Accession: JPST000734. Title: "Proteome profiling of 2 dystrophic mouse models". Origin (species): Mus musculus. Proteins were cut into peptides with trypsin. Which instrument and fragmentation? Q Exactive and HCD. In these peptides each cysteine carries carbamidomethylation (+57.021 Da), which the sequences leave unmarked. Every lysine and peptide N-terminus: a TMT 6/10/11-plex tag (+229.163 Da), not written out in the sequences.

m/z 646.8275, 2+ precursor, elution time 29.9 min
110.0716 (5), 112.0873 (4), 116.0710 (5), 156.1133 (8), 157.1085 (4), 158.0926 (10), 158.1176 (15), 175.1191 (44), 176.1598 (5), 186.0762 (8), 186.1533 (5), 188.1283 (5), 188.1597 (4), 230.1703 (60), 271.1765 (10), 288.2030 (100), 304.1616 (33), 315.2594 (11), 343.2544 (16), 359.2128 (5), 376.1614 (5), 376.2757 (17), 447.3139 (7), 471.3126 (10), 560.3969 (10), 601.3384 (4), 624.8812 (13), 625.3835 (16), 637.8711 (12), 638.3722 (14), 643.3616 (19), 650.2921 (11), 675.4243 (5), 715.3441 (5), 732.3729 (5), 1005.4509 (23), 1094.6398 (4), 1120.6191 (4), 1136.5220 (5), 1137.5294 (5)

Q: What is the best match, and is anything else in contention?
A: LQGDCSDLR (confidence 99%)

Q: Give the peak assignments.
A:
y1	175.1191
y2	288.2030
y5	650.2921
b1	343.2544
b2	471.3126
b4	643.3616
b7	1005.4509
y1-H2O	157.1085
y1-NH3	158.0926
y2-NH3	271.1765
a1	315.2594
immonium R-NH3	112.0873
tag ion	230.1703

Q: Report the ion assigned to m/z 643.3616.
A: At m/z 643.3616: b4, corresponding to the first 4 residues (LQGD), charge 1+.